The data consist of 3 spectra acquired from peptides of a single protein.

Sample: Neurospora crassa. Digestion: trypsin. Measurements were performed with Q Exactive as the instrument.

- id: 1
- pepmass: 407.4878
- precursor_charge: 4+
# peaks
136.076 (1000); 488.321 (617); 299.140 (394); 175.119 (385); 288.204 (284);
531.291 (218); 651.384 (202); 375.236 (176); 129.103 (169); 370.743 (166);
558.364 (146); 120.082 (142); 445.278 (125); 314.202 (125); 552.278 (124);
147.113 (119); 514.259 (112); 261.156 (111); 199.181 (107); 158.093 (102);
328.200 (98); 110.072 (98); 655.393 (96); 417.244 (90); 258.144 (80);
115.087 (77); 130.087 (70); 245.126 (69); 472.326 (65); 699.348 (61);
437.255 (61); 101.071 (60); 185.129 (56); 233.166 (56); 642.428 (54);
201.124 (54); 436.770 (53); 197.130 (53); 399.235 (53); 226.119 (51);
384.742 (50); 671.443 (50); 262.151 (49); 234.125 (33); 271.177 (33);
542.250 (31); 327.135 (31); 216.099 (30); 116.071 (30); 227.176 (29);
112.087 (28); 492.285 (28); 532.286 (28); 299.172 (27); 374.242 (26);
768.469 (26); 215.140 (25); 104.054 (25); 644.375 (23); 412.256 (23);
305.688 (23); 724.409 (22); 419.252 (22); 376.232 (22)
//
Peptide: KRQELISQLNEIR (0.99)
Fragment matches: 175.119: y1, 288.204: y2, 417.244: y3, 531.291: y4, 644.375: y5, 655.393: b5, 328.200: b5²⁺, 768.469: b6, 384.742: b6²⁺, 492.285: b8²⁺, 158.093: y1-NH3, 271.177: y2-NH3, 399.235: y3-H2O, 514.259: y4-NH3, 376.232: b6-NH3²⁺, 419.252: b7-H2O²⁺, 101.071: imm(Q), 112.087: imm(R-NH3)

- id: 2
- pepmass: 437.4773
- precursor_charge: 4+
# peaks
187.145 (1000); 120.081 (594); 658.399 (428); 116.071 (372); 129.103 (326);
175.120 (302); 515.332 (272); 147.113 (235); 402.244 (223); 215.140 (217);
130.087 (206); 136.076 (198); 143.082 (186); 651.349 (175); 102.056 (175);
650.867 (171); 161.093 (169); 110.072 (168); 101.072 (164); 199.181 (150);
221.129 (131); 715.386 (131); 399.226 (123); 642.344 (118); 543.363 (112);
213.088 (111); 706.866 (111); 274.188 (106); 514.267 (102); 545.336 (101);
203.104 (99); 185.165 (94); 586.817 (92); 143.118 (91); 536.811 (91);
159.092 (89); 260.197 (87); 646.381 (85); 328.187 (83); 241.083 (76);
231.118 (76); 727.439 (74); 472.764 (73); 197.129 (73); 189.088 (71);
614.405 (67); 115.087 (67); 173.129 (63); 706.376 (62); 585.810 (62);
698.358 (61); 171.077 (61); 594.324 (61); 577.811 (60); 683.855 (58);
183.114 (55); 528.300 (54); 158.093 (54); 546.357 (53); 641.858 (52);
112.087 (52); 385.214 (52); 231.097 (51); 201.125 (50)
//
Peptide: STEELDREIERLEK (0.99)
Fragment matches: 147.113: y1, 545.336: y4, 536.811: y8²⁺, 594.324: y9²⁺, 650.867: y10²⁺, 715.386: y11²⁺, 189.088: b2, 129.103: y1-H2O, 130.087: y1-NH3, 528.300: y8-NH3²⁺, 585.810: y9-NH3²⁺, 641.858: y10-H2O²⁺, 706.376: y11-H2O²⁺, 171.077: b2-H2O, 161.093: a2, 102.056: imm(E), 112.087: imm(R-NH3)

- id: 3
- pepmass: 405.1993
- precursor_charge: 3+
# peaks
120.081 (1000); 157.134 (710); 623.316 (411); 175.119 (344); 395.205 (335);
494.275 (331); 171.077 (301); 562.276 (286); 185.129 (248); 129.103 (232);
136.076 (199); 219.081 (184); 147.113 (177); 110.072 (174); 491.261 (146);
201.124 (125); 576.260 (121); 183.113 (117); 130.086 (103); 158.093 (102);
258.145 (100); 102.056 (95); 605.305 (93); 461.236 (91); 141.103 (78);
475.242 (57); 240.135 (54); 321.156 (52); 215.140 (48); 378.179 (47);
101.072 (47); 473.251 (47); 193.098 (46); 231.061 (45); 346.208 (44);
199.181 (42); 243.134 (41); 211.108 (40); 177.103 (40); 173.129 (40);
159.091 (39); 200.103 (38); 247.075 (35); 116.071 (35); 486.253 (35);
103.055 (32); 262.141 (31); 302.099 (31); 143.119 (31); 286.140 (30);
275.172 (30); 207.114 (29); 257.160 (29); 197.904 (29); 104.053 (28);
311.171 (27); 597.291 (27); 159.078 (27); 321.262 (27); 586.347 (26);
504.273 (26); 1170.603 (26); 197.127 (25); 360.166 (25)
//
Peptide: KSFAGFDDAQK (0.99)
Fragment matches: 147.113: y1, 275.172: y2, 346.208: y3, 461.236: y4, 576.260: y5, 491.261: b5, 129.103: y1-H2O, 130.086: y1-NH3, 257.160: y2-H2O, 258.145: y2-NH3, 473.251: b5-H2O, 302.099: int(DDA), 101.072: imm(Q), 120.081: imm(F)

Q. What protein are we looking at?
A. Nuclear segregation protein (NCU05304, Q7S8Z6).

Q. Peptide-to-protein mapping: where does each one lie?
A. KRQELISQLNEIR (68-80), STEELDREIERLEK (122-135), KSFAGFDDAQK (162-172).

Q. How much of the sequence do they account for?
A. They cover 38 of 485 residues (8%).